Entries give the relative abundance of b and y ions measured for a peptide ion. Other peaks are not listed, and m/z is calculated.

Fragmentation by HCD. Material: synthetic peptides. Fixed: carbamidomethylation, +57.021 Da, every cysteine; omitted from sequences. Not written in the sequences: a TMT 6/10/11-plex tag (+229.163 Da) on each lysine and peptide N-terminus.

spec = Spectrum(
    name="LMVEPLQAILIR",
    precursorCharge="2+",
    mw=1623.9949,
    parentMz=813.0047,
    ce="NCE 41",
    mz=[175.1190,288.2030,343.2543,401.2871,474.2948,514.3712,573.3632,585.4083,702.4058,713.4669,799.4586,826.5509,912.5426,923.6036,1040.6012,1052.6462,1111.6383,1151.7147,1224.7223,1282.7551,1337.8064],
    abundance=[0.63,0.09,0.88,0.11,0.79,0.07,0.40,0.08,1.00,0.06,0.07,0.03,0.23,0.68,0.12,0.16,0.14,0.16,0.03,0.27,0.01],
    label=["y1","y2","b1","y3","b2","y4","b3","y5","b4","y6","b5","y7","b6","y8","b7","y9","b8","y10","b9","y11","b10"]
)

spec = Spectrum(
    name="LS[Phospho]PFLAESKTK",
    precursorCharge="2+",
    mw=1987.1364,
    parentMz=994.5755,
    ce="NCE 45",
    mz=[343.2543,376.2757,477.3234,510.2526,617.8922,739.9528,834.5813,921.6133,1050.6559,1121.6930,1234.7771,1478.8983],
    abundance=[1.00,0.60,0.39,0.04,0.04,0.06,0.14,0.32,0.14,0.22,0.09,0.12],
    label=["b1","y1","y2","b2","y7^2+","y9^2+","y3","y4","y5","y6","y7","y9"]
)

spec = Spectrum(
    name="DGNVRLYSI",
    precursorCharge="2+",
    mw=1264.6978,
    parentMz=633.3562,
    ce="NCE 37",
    mz=[132.1019,219.1339,345.1971,382.1973,386.2192,402.2186,442.7612,516.2615,524.2928,567.8089,615.3300,651.3824,750.4509,864.4938,921.5153],
    abundance=[0.13,0.45,0.58,0.06,1.00,0.10,0.16,0.84,0.35,0.45,0.42,0.10,0.06,0.03,0.84],
    label=["y1","y2","b1","y3","b5^2+","b2","b6^2+","b3","b7^2+","b8^2+","b4","y5","y6","y7","y8"]
)